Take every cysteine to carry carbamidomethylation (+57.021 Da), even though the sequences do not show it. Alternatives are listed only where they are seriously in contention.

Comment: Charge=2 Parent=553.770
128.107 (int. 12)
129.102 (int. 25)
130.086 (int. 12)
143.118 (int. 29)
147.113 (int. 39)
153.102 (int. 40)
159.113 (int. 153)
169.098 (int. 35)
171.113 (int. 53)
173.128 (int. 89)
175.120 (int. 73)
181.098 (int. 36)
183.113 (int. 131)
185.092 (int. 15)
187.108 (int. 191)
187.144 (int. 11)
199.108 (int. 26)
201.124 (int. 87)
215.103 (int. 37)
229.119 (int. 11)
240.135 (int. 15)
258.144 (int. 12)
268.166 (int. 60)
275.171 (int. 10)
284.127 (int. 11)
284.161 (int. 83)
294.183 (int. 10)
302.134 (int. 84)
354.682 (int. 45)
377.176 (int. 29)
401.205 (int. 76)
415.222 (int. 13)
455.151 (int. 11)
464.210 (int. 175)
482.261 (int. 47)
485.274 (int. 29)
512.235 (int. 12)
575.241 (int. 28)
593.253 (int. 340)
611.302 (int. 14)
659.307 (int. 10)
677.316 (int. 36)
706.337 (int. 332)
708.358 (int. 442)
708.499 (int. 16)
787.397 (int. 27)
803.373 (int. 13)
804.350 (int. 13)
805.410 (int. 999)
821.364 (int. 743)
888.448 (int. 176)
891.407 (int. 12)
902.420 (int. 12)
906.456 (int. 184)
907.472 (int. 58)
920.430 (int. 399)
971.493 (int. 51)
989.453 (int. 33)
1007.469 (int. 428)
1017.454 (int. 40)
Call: VSVDIESSDR 0.99
Modifications: none
Elemental formula: C44H75N13O20
Calculated mass: 1105.5251 Da
Matched intensity: 54%
Cleavages seen: 8 of 9
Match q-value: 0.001
Protein: Protein ELYS isoform X1 (LOC113497343, A0A7E5VWF4)
Residues: 2508-2517
Precursor neutral mass: 1105.525 Da
Peak assignments:
y(7)	821.36
y(9)	1007.47
y(8)	920.43
y(5)	593.25
y(6)	706.34
b(2)	187.11
y(4)	464.21
a(2)	159.11
int(DI-CO)	201.12
int(SVD)	302.13
b(4)	401.21
y(1)	175.12
b(3)-H2O	268.17
int(VD)	215.10
b(2)-H2O	169.10
y(9)-H2O	989.45
y(3)	377.18
y(5)-H2O	575.24
int(SVDI)	415.22
y(8)-H2O	902.42
int(DI)	229.12

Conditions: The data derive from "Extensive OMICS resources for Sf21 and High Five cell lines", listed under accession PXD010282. Species in the dataset: Spodoptera frugiperda and Trichoplusia ni. Experimental condition: strain: High Five; material: cells; extract: tryptic peptides, high pH reversed-phase prefractionated; method: MaxQuant Andromeda peak list, HCD FTMS. Proteolysis: trypsin. Fragment peaks have been charge-reduced to 1+ wherever their charge could be determined.